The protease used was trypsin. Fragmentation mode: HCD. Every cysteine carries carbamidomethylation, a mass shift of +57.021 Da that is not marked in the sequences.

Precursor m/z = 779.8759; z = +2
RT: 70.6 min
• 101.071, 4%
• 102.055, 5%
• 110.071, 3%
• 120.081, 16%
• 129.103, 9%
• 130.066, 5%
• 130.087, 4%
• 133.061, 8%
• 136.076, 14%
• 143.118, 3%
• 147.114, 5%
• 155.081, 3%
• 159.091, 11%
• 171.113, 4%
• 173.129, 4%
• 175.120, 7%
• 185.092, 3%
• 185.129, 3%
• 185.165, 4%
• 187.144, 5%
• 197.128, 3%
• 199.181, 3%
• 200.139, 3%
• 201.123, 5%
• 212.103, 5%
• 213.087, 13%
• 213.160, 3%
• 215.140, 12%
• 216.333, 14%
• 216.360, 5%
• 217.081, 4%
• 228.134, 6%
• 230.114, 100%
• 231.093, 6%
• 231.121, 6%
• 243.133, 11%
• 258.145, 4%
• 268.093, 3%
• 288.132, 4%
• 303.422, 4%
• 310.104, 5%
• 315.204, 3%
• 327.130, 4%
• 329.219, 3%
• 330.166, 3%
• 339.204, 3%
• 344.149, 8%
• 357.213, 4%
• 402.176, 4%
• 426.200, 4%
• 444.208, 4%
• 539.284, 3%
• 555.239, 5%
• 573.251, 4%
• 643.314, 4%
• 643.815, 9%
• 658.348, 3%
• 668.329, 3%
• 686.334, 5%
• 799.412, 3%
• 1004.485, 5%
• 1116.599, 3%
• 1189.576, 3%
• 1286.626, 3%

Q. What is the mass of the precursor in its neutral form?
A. It comes to 1557.737 Da, via (m/z − 1.00728) × 2.

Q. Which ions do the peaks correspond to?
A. 102.055 immonium E; 133.061 y1; 143.118 int GL-CO; 159.091 immonium W; 171.113 int GL; 212.103 y2-H2O; 213.087 y2-NH3; 215.140 a2; 217.081 int ES; 228.134 int GGL; 230.114 y2; 243.133 b2; 288.132 int TW; 327.130 y3-NH3; 330.166 b3; 402.176 int TWN; 555.239 b6-H2O; 573.251 b6; 668.329 b7-H2O; 686.334 b7; 799.412 b8

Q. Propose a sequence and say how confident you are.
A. IESEGGLIETWNPN, probability 99%

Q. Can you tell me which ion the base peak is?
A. The annotation at m/z 230.114 is y2, which stands for the last 2 residues (PN), charge 1+.

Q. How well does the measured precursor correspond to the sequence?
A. The m/z should be 779.8728 in theory, so the error is +3.9 ppm.

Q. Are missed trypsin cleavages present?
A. Count: 0.